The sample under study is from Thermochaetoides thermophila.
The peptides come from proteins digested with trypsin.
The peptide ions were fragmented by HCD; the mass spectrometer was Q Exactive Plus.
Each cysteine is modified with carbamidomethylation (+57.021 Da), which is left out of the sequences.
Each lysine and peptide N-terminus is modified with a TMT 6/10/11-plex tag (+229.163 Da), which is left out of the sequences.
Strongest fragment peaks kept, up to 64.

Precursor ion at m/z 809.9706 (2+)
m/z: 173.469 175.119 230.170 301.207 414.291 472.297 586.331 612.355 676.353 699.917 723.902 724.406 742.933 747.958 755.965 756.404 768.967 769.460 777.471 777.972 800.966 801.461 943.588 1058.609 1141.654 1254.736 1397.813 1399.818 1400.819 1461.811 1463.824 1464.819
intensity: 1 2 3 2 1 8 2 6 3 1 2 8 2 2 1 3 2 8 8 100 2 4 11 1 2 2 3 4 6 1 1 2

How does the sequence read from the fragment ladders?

The precursor appears at m/z 809.9706 with charge 2+; its neutral mass is 1617.927 Da.

Take water plus a proton (19.018) as the start and read the y series from the C-terminus:
y1 175.119: +156.101 = R
y? 586.331: +411.212 = residues left unassigned
y? 943.588: +357.257 = K(+229.16)
y? 1058.609: +115.021 = D
The whole peptide (MH+) lies 560.32 above the last y ion, matching residues left unassigned

b ladder, starting at 1.007 for a proton, read from the N-terminus:
b1 301.207: +300.200 = A with the terminal +229.16
b2 414.291: +113.084 = L/I
b4 676.353: +262.062 = a gap consistent with D + M(+15.99), or M + M

The complement of y 1058.609 lies 147.04 from b 414.291: M(+15.99)

Together the steps give ALM(ox)DK<411.212>R, with each open stretch written as its mass. Mass does not tell L from I, so L stands for either.

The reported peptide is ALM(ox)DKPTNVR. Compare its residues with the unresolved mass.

411.212: PTNV, 411.212 by calculation
Calculated mass 1617.928 Da; observed 1617.927 Da.

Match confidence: near certain
Peak identities:
- y1, 175.119
- y5, 586.331
- y6, 943.588
- y6²⁺, 472.297
- y7, 1058.609
- b1, 301.207
- b2, 414.291
- b4, 676.353
- y8-CH4SO, 1141.654
- y9-CH4SO, 1254.736
- b4-CH4SO, 612.355
- precursor-CH4SO²⁺, 777.972
- precursor-H2O²⁺, 800.966
- precursor-NH3²⁺, 801.461
- tag ion, 230.170